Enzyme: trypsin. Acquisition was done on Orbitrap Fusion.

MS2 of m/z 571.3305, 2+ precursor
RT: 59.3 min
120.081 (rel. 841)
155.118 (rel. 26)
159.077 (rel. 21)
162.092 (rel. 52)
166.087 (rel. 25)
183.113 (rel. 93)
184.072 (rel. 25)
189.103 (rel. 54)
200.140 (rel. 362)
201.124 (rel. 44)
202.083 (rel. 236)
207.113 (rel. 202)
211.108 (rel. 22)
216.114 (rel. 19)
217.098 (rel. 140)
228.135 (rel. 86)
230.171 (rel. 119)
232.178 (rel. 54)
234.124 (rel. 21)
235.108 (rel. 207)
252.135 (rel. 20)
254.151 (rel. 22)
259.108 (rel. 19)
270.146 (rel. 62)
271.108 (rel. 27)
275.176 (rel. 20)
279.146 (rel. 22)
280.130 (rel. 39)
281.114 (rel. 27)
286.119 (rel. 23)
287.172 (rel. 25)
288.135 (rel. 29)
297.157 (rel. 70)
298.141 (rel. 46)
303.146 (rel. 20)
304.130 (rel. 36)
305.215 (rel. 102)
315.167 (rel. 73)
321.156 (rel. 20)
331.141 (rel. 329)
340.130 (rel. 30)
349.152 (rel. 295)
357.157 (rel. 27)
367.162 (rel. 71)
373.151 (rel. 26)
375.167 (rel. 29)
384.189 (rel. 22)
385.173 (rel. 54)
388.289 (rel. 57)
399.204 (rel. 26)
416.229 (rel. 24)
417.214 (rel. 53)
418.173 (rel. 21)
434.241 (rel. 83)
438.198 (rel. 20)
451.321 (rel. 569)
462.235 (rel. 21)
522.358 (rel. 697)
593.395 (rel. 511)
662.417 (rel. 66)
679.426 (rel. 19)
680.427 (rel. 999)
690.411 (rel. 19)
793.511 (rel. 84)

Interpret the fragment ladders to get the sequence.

The 2+ precursor at m/z 571.3305 corresponds to a neutral mass of 1140.646 Da.

y series, read from the C-terminus, beginning at water plus a proton (19.018):
y1 451.321: +432.303 = K(+304.21)
y2 522.358: +71.037 = A
y3 593.395: +71.037 = A
y4 680.427: +87.032 = S
y5 793.511: +113.084 = L/I
Last y -> MH+ (whole peptide): 348.14 = a stretch that the mass alone does not identify

From the N-terminus, the b series, with one proton (1.007) as its origin:
b2 235.108: +234.101 = a gap that fits A + Y, or F + S, or H + P (order open)
b3 349.152: +114.044 = N
b4 462.235: +113.083 = L/I

So far the sequence reads [234.101 Da]NLSAAK[TMTpro], with masses in place of the unread parts. Read L as L or I.

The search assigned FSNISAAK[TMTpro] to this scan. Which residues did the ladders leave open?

FS weighs 234.100, for the gap of 234.101.
Whole peptide: calculated 1140.646 Da, measured 1140.646.

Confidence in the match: 99%
Marked peaks:
m/z 451.321: y(1)
m/z 522.358: y(2)
m/z 593.395: y(3)
m/z 680.427: y(4)
m/z 793.511: y(5)
m/z 235.108: b(2)
m/z 349.152: b(3)
m/z 462.235: b(4)
m/z 662.417: y(4)-H2O
m/z 217.098: b(2)-H2O
m/z 331.141: b(3)-H2O
m/z 207.113: a(2)
m/z 321.156: a(3)
m/z 434.241: a(4)
m/z 159.077: SA internal
m/z 183.113: IS-H2O internal
m/z 184.072: SN-H2O internal
m/z 200.140: NI-CO internal
m/z 201.124: IS internal
m/z 202.083: SN internal
m/z 228.135: NI internal
m/z 297.157: SNI-H2O internal
m/z 315.167: SNI internal
m/z 120.081: imm F
m/z 305.215: intact tag